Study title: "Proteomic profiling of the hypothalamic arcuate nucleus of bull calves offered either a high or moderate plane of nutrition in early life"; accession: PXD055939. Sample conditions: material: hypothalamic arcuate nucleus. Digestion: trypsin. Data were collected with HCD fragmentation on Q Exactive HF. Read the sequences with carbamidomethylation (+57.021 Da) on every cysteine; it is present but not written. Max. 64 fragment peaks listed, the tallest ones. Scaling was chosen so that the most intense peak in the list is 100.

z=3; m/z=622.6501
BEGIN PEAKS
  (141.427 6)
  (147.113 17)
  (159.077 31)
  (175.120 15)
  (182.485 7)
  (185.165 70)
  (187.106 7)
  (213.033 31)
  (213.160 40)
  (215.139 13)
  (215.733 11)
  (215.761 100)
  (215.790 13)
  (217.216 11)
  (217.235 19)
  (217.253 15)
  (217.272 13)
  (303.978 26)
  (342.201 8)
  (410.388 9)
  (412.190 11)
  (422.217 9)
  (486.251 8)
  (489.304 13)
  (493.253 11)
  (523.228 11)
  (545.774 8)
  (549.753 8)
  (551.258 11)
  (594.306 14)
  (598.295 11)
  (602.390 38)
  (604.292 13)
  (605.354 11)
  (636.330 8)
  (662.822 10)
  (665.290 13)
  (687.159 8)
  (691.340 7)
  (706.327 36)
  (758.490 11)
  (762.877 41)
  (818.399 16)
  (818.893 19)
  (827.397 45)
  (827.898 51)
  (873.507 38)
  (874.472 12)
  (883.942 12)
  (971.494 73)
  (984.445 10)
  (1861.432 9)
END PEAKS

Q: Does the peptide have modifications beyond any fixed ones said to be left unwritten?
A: No, none.

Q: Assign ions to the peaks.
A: 175.120 (y1 +R), 971.494 (y9), 486.251 (y9 2+), 598.295 (y11 2+ +SH), 662.822 (y12 2+ +E), 706.327 (y13 2+ +S), 762.877 (y14 2+ +L), 827.397 (y15 2+ +E), 883.942 (y16 2+ +L), 213.160 (b2 +VL), 342.201 (b3 +E), 545.774 (y10-H2O 2+), 818.399 (y15-H2O 2+), 818.893 (y15-NH3 2+), 185.165 (a2), 827.898 (y15 2+ iso1)

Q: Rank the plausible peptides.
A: VLELSESHPANGEQTVR 0.99